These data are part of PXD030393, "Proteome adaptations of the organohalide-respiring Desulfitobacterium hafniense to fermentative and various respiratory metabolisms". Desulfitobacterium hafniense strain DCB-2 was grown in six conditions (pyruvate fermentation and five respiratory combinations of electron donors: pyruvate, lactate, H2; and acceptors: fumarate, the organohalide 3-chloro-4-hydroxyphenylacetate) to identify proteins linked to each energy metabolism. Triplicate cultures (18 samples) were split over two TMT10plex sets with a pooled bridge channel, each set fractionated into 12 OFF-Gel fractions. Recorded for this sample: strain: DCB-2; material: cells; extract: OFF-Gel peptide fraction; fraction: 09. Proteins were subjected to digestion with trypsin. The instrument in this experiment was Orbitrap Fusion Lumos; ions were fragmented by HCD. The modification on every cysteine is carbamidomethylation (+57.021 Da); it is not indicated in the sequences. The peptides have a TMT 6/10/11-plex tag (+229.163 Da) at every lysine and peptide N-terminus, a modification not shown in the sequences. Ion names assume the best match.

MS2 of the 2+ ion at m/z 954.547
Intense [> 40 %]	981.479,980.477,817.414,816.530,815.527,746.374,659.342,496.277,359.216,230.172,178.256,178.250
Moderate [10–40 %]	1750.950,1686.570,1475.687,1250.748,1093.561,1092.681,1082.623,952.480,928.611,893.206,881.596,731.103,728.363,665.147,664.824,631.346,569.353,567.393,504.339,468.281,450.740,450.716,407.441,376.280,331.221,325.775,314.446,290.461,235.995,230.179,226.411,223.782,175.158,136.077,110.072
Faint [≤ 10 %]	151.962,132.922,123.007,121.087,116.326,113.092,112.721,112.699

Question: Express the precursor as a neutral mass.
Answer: Evaluating 2 × (m/z − 1.00728) gives 1907.079 Da.

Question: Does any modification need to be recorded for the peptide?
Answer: Nope.

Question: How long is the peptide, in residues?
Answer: Its length is 12 residues.

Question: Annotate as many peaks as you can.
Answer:
* 110.072 = imm(H)
* 136.077 = imm(Y)
* 230.172 = whole tag
* 331.221 = a1
* 359.216 = b1
* 376.280 = y1
* 468.281 = a2
* 496.277 = b2
* 504.339 = y2
* 631.346 = a3
* 659.342 = b3
* 728.363 = b4-H2O
* 746.374 = b4
* 815.527 = y5
* 817.414 = b5
* 928.611 = y6
* 952.480 = a6
* 980.477 = b6
* 981.479 = b6+i
* 1093.561 = b7

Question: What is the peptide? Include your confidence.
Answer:
1) EHYSAYLPTLQK | 0.99

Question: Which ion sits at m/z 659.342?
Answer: m/z 659.342 is assigned as b3, that is, the first 3 residues (EHY), charge 1+.

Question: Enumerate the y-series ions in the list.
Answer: y1, y2, y5 and y6.